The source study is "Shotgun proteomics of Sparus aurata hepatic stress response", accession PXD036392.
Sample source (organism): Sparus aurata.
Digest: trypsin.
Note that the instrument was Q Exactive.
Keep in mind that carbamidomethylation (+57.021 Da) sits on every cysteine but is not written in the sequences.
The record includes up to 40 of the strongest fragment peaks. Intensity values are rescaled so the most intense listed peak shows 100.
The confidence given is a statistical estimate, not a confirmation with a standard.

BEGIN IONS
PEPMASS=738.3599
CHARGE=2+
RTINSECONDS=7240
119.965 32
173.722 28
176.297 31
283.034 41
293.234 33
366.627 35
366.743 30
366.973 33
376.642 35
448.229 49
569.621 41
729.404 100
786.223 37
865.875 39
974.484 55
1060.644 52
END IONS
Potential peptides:
  GMEALNMPAISWR: 90%
Mods: none
Monoisotopic mass: 1474.7061 Da
Mass error: -0.6 ppm
Bonds covered: 3 of 12
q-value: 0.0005
Protein: Catenin alpha-1 (ctnna1, A0A671TZE5)
Taxon: Sparus aurata
Measured neutral mass: 1474.705 Da
Order not shown by the fragments: G1-L5, N6-M7, P8-I10, S11-R13
Fragment assignments: y3+ = 448.23, y6+ = 729.40, y8+ = 974.48